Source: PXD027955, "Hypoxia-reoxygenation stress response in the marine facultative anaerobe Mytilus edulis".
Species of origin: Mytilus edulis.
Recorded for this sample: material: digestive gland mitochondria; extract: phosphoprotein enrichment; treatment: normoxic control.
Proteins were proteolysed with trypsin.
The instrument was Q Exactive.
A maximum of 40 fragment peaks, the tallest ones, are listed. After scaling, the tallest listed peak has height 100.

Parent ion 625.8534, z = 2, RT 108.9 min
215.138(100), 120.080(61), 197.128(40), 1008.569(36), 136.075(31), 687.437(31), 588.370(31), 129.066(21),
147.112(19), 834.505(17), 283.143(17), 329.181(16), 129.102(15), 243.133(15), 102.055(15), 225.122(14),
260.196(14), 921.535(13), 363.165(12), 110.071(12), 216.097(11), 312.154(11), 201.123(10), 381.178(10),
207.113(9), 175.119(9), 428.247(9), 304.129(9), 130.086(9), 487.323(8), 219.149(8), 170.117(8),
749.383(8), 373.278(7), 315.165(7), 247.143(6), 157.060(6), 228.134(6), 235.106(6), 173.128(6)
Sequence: EISSFVTNIIK (confidence 0.99)
Modifications: none
Mass error: +0.4 ppm
Cleavages seen: 9 of 10
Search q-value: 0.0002
Protein match: CAND1 (MEDL_44298, A0A8S3TDR3)
Protein positions: 287-297
Protein's organism: Mytilus edulis
Interpreted peaks: a1 = 102.055 | immonium F = 120.080 | y1-H2O = 129.102 | y1-NH3 = 130.086 | y1 = 147.112 | int IS-CO = 173.128 | int IS = 201.123 | int SF-CO = 207.113 | a2 = 215.138 | int TN = 216.097 | int FV-CO = 219.149 | b2-H2O = 225.122 | int NI = 228.134 | int SF = 235.106 | b2 = 243.133 | int FV = 247.143 | y2 = 260.196 | b3-H2O = 312.154 | int VTN = 315.165 | int TNI = 329.181 | y3 = 373.278 | int VTNI = 428.247 | y4 = 487.323 | y5 = 588.370 | y6 = 687.437 | y7 = 834.505 | y8 = 921.535 | y9 = 1008.569